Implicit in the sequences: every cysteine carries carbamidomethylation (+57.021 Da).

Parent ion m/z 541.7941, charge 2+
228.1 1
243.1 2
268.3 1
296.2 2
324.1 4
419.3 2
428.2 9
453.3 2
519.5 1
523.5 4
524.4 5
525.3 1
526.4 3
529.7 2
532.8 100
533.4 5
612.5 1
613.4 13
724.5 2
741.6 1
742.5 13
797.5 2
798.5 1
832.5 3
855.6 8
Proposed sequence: QVIESEELK(+8.01)
Est. probability: 99%
Elemental formula: C40[13C]6H79N9[15N]2O18 | Monoisotopic mass: 1081.5747 Da | Precursor error: -0.9 ppm | Bond coverage: 5 of 8 | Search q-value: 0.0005 | From protein: UDP-N-acetylmuramoylalanine--D-glutamate ligase (murD, A6QG83) | Location: 227-235 | Taxon: Staphylococcus aureus | Observed mass: 1081.574 Da
Peak labels:
y2: 268.3
y7^2+: 428.2
b4-NH3: 453.3
y4: 526.4
precursor-H2O^2+: 532.8
y5: 613.4
y6-H2O: 724.5
y6: 742.5
y7: 855.6

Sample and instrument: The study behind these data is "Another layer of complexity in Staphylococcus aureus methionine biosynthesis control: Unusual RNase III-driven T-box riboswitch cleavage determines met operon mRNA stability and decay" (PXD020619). The material is from Staphylococcus aureus subsp. aureus str. Newman. Conditions of this sample: strain: Newman; material: cells; medium: chemically defined medium without methionine; treatment: methionine addition after methionine deprivation; dose: 10 mM methionine. Enzyme used for proteolysis: trypsin. Fragment m/z values are accurate only to about 0.5.